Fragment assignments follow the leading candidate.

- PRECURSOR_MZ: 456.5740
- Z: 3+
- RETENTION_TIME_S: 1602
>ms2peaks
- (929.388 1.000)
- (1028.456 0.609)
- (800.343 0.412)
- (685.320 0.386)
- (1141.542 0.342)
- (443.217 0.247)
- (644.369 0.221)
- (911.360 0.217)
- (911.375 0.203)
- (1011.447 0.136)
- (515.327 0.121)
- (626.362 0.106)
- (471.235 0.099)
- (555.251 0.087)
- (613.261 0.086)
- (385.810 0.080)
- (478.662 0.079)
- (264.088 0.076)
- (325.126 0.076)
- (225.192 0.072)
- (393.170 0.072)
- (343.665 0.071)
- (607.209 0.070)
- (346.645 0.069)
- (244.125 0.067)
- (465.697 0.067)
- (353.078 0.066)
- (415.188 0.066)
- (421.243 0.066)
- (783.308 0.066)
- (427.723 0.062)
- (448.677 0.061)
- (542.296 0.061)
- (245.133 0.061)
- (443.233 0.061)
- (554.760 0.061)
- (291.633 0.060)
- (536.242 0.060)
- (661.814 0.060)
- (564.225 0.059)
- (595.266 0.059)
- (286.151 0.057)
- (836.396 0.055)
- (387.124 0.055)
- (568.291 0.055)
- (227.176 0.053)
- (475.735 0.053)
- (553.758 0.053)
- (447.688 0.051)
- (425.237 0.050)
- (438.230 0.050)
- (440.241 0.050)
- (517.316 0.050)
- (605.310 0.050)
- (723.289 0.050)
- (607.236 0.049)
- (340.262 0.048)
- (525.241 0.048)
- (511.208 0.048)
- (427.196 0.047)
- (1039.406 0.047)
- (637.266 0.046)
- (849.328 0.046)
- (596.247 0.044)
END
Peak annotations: y7 929.388; y8 1028.456; y6 800.343; y5 685.320; y9 1141.542; y3 443.217; y7-18 911.375; b2 227.176; b3 340.262; int(NQHM) 511.208
Potential peptides: {"ILLVEDNQHMR": "99%"}
Modified residues: none
Calculated mass: 1366.7027 Da
Matched intensity: 47%
Bonds covered: 6 of 10
Protein's organism: Caulobacter vibrioides
Neutral mass: 1366.700 Da
Order not shown by the fragments: N7-Q8, H9-R11

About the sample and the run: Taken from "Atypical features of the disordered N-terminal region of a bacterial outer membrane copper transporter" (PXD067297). The sample was obtained from Caulobacter vibrioides NA1000. Experimental condition: strain: NA1000; medium: PYE. Protein digestion was performed with trypsin. Acquired on timsTOF Pro.